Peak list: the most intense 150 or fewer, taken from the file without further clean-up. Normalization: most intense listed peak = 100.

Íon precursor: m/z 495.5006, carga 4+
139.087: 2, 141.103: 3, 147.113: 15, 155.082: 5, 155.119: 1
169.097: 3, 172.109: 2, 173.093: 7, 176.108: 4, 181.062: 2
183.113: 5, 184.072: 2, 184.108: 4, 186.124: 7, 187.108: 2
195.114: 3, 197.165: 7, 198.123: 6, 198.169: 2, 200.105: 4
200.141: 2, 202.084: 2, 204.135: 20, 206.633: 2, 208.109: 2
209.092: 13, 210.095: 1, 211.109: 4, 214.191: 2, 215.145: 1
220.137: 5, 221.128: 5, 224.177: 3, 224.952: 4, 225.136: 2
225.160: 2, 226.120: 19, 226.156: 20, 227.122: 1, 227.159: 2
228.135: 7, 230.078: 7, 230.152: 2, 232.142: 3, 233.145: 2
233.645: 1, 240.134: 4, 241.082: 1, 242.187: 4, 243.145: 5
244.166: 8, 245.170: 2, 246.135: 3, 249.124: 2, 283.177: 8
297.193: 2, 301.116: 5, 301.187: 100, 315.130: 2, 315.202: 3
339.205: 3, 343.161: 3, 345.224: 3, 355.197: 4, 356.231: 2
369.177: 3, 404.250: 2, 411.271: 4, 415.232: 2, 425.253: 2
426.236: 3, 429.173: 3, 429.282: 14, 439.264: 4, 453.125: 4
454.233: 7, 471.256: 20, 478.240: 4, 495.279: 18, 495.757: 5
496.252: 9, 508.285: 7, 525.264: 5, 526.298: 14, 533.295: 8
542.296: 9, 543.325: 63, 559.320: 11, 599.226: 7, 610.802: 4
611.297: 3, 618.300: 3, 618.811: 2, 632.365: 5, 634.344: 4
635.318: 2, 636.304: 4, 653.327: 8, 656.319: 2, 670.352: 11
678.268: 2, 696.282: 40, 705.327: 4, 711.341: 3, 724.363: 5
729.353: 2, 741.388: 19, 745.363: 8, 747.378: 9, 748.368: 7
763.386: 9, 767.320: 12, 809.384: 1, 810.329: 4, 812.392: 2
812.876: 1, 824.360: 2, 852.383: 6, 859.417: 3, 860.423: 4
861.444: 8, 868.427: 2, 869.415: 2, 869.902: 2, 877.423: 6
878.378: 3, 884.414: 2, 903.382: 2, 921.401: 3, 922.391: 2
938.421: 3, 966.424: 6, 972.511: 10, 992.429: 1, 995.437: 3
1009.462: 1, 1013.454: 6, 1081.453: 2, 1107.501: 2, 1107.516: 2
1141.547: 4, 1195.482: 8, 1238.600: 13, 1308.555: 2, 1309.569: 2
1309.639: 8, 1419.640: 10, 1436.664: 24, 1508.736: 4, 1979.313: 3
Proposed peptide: KLNDAQAPKEEDNN[Ammonia-loss]KPGK
Reliability: 40%
Alternative assignments: KLNDAQAPKEEDN[Ammonia-loss]NKPGK (35%)
Too few site-determining ions to place the modification firmly.
Precursor neutral mass: 1977.973 Da
Fragment annotation, taking the likeliest candidate: [(147.113, "y1"), (204.135, "y2"), (301.187, "y3"), (429.282, "y4"), (215.145, "y4++"), (526.298, "y5"), (884.414, "y8"), (1013.454, "y9"), (1141.547, "y10"), (1238.600, "y11"), (1309.639, "y12"), (1508.736, "y14"), (812.392, "y15++"), (242.187, "b2"), (356.231, "b3"), (471.256, "b4"), (542.296, "b5"), (670.352, "b6"), (741.388, "b7"), (186.124, "y2-H2O"), (187.108, "y2-NH3"), (283.177, "y3-H2O"), (411.271, "y4-H2O"), (206.633, "y4-NH3++"), (995.437, "y9-H2O"), (610.802, "y11-H2O++"), (224.177, "b2-H2O"), (225.160, "b2-NH3"), (339.205, "b3-NH3"), (454.233, "b4-NH3"), (525.264, "b5-NH3"), (653.327, "b6-NH3"), (724.363, "b7-NH3"), (1436.664, "b13-NH3"), (214.191, "a2"), (297.193, "int. APK"), (301.116, "int. NDA"), (315.130, "int. DAQ"), (343.161, "int. LND"), (355.197, "int. PKE"), (425.253, "int. QAPK"), (426.236, "int. APKE"), (429.173, "int. NDAQ")]

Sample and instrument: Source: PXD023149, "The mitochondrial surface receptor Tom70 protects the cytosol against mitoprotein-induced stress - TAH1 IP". The sample under study is from Saccharomyces cerevisiae. Sample details: material: cell lysate; extract: GFP-Trap immunoprecipitate. The proteins had been digested by trypsin. Instrument | Q Exactive HF. Processing: isotope clusters collapsed and converted to charge 1; other peaks left as measured.